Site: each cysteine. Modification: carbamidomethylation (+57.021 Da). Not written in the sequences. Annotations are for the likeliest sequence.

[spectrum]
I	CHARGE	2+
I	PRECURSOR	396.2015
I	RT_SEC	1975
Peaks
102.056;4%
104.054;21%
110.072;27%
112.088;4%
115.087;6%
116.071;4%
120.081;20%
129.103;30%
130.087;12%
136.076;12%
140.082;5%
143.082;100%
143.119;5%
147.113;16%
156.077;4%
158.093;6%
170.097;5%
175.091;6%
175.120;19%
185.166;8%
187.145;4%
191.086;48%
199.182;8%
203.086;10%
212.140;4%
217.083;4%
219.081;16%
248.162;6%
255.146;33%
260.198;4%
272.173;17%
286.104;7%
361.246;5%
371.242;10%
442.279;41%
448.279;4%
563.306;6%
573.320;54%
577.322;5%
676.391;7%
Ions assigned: 175.120 (y1 +R), 272.173 (y2 +P), 371.242 (y3 +V), 442.279 (y4 +A), 573.320 (y5 +M), 219.081 (b2 +SM), 158.093 (y1-NH3), 255.146 (y2-NH3), 191.086 (a2), 175.091 (int(MA-CO)), 203.086 (int(MA)), 104.054 (imm(M)), 112.088 (imm(R-NH3))
Proposed peptide: SMMAVPR
P(correct): 99%
Modified residues: none | Formula: C32H58N10O9S2 | Calculated monoisotopic mass: 790.3830 Da | Mass error: +6.9 ppm | Cleavages seen: 5 of 6 | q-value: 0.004 | Species: Equus caballus | Neutral mass: 790.388 Da | Specificity: one end was not made by the enzyme

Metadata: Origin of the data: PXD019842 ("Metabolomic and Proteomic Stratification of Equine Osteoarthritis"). Species: Equus caballus. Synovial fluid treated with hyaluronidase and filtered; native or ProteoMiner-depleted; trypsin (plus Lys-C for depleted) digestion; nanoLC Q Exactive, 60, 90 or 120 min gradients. Conditions of this sample: material: synovial fluid; extract: ProteoMiner depleted. Cleaved with trypsin. Analysis was carried out on Q Exactive.